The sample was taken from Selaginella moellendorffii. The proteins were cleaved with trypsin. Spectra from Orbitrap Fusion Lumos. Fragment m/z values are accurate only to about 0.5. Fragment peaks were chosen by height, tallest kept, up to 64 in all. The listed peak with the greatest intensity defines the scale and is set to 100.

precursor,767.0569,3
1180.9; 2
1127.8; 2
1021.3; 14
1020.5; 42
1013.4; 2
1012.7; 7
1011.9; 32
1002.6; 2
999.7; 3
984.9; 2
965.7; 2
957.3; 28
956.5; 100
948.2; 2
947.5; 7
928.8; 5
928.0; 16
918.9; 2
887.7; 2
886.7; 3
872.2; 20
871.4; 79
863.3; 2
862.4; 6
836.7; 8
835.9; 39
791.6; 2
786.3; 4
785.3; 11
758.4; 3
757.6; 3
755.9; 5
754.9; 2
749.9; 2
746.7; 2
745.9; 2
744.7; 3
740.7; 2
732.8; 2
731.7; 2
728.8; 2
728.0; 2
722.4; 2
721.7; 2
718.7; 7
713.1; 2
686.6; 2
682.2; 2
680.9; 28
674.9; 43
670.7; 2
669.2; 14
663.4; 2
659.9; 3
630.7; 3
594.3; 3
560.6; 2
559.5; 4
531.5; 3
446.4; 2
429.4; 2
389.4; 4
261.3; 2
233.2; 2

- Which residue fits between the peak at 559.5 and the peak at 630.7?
  The step is 71.2; alanine (A) has residue mass 71.0 and matches it.

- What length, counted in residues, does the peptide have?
  21 residues.

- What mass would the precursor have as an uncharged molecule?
  With 1.00728 as the proton mass, (m/z − 1.00728) × 3 = 2298.149 Da.

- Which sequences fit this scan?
  FLQGLATNDVLQLEADEHSAK 99%

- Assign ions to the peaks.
  389.4 b3, 531.5 a5, 559.5 b5, 560.6 b5 iso1, 630.7 b6, 670.7 y12²⁺, 686.6 y6, 728.0 y13²⁺, 757.6 y7, 785.3 y14²⁺, 835.9 y15²⁺, 871.4 y16²⁺, 886.7 y8, 928.0 y17²⁺, 956.5 y18²⁺, 999.7 y9

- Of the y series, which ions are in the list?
  y6, y7, y8, y9, y12, y13, y14, y15, y16, y17 and y18.

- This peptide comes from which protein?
  CAF17 C-terminal domain-containing protein (SELMODRAFT_177142, D8S5U5), residues 64 to 84 (shared; other genes: 1).

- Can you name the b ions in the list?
  b3, b5 and b6.